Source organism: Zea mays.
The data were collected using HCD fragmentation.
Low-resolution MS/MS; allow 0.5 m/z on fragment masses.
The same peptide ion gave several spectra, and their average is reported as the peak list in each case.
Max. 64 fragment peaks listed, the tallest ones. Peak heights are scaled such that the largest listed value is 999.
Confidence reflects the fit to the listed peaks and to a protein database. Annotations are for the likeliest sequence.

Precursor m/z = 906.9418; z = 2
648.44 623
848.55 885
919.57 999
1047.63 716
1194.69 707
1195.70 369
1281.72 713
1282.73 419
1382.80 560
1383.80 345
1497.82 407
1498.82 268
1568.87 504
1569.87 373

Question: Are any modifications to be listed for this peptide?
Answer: No, none.

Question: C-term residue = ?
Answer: R (arginine).

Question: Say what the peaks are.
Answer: 648.44 y6; 848.55 y8; 919.57 y9; 1047.63 y10; 1194.69 y11; 1195.70 y11 isotope; 1281.72 y12; 1282.73 y12 isotope; 1382.80 y13; 1383.80 y13 isotope; 1497.82 y14; 1498.82 y14 isotope; 1568.87 y15; 1569.87 y15 isotope

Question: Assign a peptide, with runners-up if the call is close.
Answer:
* PFADTSFQASLGSDTLR, probability 99%

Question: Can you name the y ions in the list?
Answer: y6, y8, y9, y10, y11, y12, y13, y14 and y15.

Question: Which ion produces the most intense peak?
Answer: m/z 919.57 is assigned as y9, that is, the last 9 residues (ASLGSDTLR), charge 1+.

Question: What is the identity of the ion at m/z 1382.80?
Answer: At m/z 1382.80: y13, corresponding to the last 13 residues (TSFQASLGSDTLR), charge 1+.